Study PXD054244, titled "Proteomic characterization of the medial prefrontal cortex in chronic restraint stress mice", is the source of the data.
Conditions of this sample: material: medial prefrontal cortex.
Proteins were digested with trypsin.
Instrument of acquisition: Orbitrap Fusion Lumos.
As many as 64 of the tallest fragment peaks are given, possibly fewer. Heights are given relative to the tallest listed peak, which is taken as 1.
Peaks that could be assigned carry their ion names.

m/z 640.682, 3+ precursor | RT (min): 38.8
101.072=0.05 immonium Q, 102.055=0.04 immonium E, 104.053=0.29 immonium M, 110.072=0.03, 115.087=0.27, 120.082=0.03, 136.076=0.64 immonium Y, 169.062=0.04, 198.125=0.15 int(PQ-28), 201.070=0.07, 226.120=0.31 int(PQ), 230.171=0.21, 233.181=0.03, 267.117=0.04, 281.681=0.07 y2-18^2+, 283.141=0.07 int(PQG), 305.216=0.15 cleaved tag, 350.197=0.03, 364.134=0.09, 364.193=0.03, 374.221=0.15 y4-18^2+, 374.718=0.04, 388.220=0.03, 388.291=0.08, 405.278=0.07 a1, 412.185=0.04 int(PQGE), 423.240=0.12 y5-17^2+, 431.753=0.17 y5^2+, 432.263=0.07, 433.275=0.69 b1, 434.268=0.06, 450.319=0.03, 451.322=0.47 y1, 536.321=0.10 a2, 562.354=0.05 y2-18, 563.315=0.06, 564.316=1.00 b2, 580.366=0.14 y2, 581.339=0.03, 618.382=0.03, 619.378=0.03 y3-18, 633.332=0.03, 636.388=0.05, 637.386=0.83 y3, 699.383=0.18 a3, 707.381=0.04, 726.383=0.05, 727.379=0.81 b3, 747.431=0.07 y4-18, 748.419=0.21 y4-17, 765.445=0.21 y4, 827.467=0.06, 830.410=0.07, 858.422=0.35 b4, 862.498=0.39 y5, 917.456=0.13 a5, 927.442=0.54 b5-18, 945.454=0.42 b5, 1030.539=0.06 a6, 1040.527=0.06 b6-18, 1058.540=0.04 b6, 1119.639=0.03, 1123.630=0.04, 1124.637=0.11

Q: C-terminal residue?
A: Lysine, i.e. K.

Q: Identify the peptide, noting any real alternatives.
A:
1. (tmtpro)-QMYMSLPQGEK(tmtpro) (confidence 99%)

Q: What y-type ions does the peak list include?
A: y1, y2, y3, y4 and y5.

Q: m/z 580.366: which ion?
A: The peak at m/z 580.366 is assigned to y2, which represents the last 2 residues (EK), charge 1+.

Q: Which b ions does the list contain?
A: b1, b2, b3, b4, b5 and b6.

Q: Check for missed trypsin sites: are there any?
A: No.